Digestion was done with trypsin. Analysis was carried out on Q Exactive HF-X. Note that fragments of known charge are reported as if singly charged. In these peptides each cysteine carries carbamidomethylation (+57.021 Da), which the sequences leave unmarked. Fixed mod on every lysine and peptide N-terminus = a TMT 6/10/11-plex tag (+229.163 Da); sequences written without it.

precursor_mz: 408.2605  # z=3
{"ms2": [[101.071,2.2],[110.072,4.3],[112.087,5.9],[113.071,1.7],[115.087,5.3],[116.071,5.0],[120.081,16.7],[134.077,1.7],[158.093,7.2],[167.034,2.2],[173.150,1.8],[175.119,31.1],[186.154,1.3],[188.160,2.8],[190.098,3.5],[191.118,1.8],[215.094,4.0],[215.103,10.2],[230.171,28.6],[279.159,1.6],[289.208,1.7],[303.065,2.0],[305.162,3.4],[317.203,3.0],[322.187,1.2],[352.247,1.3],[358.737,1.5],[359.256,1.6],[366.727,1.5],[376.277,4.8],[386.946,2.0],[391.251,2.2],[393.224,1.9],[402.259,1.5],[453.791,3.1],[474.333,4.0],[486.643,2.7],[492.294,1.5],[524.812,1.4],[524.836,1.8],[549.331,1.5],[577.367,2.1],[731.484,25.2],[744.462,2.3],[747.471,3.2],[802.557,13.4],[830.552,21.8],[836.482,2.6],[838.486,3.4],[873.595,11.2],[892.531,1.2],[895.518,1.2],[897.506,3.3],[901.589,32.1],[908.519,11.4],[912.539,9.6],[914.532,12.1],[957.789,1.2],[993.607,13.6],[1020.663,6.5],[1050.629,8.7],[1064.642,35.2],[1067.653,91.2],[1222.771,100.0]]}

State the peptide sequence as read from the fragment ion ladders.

For the precursor at m/z 408.2605 in charge state 3+, the neutral mass is 1221.760 Da.

y-ion ladder, read starting at the C-terminus, from H2O plus a proton (19.018):
y1 175.119: +156.101 = R
y2 322.187: +147.068 = F
y3 393.224: +71.037 = A
y4 492.294: +99.070 = V
From the final y ion to the full peptide (MH+): 730.47 = residues left unassigned

b series, N-terminal end first, starting from the mass of a proton (1.007):
b1 317.203: +316.196 = S with the terminal +229.16
b3 731.484: +414.281 = maybe G + K(+229.16); order not shown
b4 830.552: +99.068 = V
b5 901.589: +71.037 = A
Spacing between the final b ion and MH+ minus water: 303.17 = maybe F + R; order not shown

Partial sequence: S[414.281 Da]VAFR.

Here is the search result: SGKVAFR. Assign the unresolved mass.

GK(+229.16) accounts for the 414.281 gap (calc. 414.279).
The peptide's calculated mass is 1221.760 Da.

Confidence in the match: near certain, 98%
Peak assignments: 1222.771 precursor | 901.589 b5 | 175.119 y1 | 230.171 cleaved tag | 731.484 b3 | 830.552 b4 | 120.081 immonium F | 802.557 a4 | 873.595 a5 | 158.093 y1-NH3 | 112.087 immonium R-NH3 | 305.162 y2-NH3 | 453.791 y6²⁺ | 317.203 b1 | 393.224 y3 | 524.836 b6²⁺ | 289.208 a1 | 402.259 precursor-H2O³⁺ | 492.294 y4 | 322.187 y2